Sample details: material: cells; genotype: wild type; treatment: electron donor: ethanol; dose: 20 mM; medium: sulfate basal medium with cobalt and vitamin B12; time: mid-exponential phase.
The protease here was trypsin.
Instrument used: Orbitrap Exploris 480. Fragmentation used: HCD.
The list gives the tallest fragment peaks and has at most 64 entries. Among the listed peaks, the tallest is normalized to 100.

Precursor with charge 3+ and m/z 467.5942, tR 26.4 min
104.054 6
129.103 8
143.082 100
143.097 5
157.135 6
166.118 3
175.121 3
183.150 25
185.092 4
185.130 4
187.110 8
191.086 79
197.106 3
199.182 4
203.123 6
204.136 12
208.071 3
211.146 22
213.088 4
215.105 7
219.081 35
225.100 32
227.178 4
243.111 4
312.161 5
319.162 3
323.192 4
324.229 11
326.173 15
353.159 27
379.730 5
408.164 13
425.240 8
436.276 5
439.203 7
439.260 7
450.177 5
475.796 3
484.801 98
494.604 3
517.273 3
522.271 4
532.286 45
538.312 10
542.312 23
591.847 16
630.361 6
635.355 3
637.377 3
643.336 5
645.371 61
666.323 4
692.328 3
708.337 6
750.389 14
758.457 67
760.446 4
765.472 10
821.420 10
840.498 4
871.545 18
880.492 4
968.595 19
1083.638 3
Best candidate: SMVDPLLIGRDGK - 99%
Mods: none | Theoretical neutral mass: 1399.7493 Da | Precursor error: +8.2 ppm | Bond coverage: 9 of 12
Explained peaks: M immonium (104.054), y1-H2O (129.103), internal PL-CO (183.150), internal DP-CO (185.092), y2-NH3 (187.110), a2 (191.086), internal LL-CO (199.182), y2 (204.136), internal PL (211.146), internal DP (213.088), internal VD (215.105), b2 (219.081), internal LL (227.178), y3 (319.162), y6++ (323.192), internal PLL (324.229), internal DPL (326.173), y7++ (379.730), internal VDPL (425.240), y8++ (436.276), internal DPLL (439.260), y9-H2O++ (475.796), y9++ (484.801), y5 (532.286), y10++ (542.312), y11++ (591.847), y6 (645.371), y7 (758.457), y8 (871.545), y9 (968.595), y10 (1083.638)